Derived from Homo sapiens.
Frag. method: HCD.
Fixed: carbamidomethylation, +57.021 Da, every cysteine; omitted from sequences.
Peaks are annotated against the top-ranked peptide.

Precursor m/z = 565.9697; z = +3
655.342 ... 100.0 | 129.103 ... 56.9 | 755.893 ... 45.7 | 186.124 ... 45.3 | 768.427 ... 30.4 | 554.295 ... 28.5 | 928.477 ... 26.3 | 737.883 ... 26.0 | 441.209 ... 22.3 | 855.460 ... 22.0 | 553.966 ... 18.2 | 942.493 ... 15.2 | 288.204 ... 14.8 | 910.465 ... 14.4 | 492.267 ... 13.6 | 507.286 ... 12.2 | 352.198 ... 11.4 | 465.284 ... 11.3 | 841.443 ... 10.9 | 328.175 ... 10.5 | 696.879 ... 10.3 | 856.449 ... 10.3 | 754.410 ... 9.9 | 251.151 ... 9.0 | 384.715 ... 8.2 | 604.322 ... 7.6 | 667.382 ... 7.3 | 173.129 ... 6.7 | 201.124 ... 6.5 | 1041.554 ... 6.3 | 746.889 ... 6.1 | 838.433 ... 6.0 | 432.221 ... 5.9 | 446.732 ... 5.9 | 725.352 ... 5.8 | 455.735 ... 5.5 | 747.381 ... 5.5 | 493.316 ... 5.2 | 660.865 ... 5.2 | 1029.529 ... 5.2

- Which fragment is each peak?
  655.342: y6
755.893: y15++
186.124: b2
768.427: y7
554.295: y5
928.477: b10
441.209: y4
855.460: y8
942.493: y9
910.465: b10-H2O
352.198: int(TLH)
465.284: int(ITLH)
841.443: b9
328.175: y6++
696.879: b14++
754.410: b8
251.151: int(LH)
384.715: y7++
667.382: b7
173.129: int(LS-CO)
201.124: int(LS)
1041.554: b11
746.889: y15-H2O++
455.735: b10-H2O++
493.316: b5
1029.529: y10

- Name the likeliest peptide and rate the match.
  GKPPLSSSSSITLHIGD (confidence 0.99)